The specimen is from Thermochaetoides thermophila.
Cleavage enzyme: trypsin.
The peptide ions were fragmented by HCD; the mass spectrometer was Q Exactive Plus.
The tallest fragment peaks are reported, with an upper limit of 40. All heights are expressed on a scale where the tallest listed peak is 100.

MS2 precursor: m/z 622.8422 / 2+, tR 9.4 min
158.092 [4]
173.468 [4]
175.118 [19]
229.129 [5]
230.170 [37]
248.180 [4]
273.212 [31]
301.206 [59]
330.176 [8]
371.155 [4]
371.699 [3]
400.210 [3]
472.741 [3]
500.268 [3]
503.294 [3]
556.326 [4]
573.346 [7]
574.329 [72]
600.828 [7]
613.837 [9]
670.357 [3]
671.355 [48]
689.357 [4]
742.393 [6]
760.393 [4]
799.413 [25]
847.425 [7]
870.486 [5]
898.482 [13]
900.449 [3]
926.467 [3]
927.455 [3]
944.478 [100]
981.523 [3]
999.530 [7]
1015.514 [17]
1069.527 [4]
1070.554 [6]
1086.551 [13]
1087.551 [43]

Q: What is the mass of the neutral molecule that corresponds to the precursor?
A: The m/z less the proton mass (1.00728), all multiplied by 2, is 1243.670 Da.

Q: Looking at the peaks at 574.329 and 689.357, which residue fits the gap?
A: The residue mass of aspartate (D) is 115.027, which matches the gap of 115.028.

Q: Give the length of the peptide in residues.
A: Its length is 11 residues.

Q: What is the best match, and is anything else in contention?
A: [TMT6plex]-APSADAGVTAR
Assignment confidence: confident, 99%

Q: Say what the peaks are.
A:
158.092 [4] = y(1)-17
173.468 [4] = none
175.118 [19] = y(1)
229.129 [5] = y(2)-17
230.170 [37] = cleaved tag
248.180 [4] = none
273.212 [31] = a(1)
301.206 [59] = b(1)
330.176 [8] = y(3)-17
371.155 [4] = int PSAD
371.699 [3] = y(8)-18^2+
400.210 [3] = none
472.741 [3] = y(10)^2+
500.268 [3] = none
503.294 [3] = y(5)
556.326 [4] = b(4)
573.346 [7] = none
574.329 [72] = y(6)
600.828 [7] = none
613.837 [9] = precursor-18^2+
670.357 [3] = none
671.355 [48] = b(5)
689.357 [4] = y(7)
742.393 [6] = b(6)
760.393 [4] = y(8)
799.413 [25] = b(7)
847.425 [7] = y(9)
870.486 [5] = a(8)
898.482 [13] = b(8)
900.449 [3] = none
926.467 [3] = y(10)-18
927.455 [3] = y(10)-17
944.478 [100] = y(10)
981.523 [3] = b(9)-18
999.530 [7] = b(9)
1015.514 [17] = none
1069.527 [4] = none
1070.554 [6] = none
1086.551 [13] = none
1087.551 [43] = none

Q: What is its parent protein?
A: Serum paraoxonase/arylesterase-like protein (CTHT_0068650, G0SH45, Chaetomium thermophilum), residues 245 to 255.

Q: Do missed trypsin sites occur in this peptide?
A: Zero.